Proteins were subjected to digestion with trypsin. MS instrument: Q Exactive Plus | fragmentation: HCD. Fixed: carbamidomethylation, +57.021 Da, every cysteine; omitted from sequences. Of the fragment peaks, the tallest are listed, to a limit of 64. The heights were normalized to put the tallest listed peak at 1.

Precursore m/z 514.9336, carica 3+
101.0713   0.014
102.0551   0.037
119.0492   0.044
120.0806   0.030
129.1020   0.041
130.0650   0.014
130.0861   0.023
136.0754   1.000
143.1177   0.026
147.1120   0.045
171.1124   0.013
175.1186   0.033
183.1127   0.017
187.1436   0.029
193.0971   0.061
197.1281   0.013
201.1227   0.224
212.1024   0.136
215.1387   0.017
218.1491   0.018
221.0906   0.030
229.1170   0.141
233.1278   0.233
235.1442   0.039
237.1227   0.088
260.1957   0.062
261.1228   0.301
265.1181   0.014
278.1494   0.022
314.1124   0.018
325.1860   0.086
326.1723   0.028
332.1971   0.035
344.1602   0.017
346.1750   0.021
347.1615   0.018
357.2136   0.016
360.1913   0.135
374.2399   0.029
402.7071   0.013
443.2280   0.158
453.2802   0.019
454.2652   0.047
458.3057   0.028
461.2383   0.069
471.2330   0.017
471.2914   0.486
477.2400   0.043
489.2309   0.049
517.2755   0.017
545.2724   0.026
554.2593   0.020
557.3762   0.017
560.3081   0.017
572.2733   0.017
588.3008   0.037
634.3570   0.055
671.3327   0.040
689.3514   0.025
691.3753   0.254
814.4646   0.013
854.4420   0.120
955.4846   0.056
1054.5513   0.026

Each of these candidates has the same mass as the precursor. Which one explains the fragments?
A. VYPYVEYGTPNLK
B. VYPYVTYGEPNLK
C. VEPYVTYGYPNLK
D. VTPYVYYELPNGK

C, peptide VEPYVTYGYPNLK.

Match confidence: 0.99
Marked peaks:
102.0551,imm. E
129.1020,y1-18
130.0861,y1-17
136.0754,imm. Y
147.1120,y1
193.0971,int. YG-28
201.1227,a2
212.1024,int. PN
221.0906,int. YG
229.1170,b2
233.1278,int. PY-28
237.1227,int. TY-28
260.1957,y2
261.1228,int. PY
265.1181,int. TY
325.1860,int. PNL
326.1723,b3
357.2136,y3-17
360.1913,int. PYV
374.2399,y3
453.2802,y4-18
454.2652,y4-17
461.2383,a4
471.2914,y4
489.2309,b4
560.3081,a5
588.3008,b5
634.3570,y5
671.3327,b6-18
689.3514,b6
691.3753,y6
854.4420,y7
955.4846,y8
1054.5513,y9